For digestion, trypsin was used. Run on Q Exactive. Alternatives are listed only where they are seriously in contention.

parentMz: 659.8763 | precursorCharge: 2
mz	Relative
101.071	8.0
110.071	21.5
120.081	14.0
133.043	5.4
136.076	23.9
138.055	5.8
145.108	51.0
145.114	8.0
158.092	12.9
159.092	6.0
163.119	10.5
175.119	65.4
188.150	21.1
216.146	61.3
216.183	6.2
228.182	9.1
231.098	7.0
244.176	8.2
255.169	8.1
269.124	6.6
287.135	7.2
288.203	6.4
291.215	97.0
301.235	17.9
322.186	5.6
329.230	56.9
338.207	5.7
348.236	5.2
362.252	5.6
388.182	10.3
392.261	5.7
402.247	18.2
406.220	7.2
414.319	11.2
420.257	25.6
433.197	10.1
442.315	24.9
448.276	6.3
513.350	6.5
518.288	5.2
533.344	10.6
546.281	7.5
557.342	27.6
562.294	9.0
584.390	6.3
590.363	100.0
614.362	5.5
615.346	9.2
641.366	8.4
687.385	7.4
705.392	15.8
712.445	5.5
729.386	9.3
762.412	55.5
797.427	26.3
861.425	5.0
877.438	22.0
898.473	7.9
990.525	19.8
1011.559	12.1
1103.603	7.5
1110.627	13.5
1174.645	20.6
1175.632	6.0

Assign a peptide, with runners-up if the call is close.
(itraq4)-AILDGN(deam)GLEK(itraq4) [0.99]

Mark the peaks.
y4 590.36; y1 291.22; b1 216.15; b2 329.23; y6 762.41; whole tag 145.11; b4 557.34; y2 420.26; b3 442.32; y7 877.44; a1 188.15; y8 990.53; y2-H2O 402.25; a2 301.24; y5 705.39; a3 414.32; y3 533.34; b6 729.39; y9 1103.60; y5-H2O 687.39; b5 614.36

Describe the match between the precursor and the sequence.
From the calculated m/z, 659.8765, an error of -0.2 ppm follows.

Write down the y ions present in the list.
y1, y2, y3, y4, y5, y6, y7, y8 and y9.

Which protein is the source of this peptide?
Prostaglandin reductase 2 (Ptgr2, Q8VDQ1), residues 107 to 116.

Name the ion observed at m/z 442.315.
The peak at m/z 442.315 belongs to b3, i.e. the first 3 residues (AIL), charge 1+.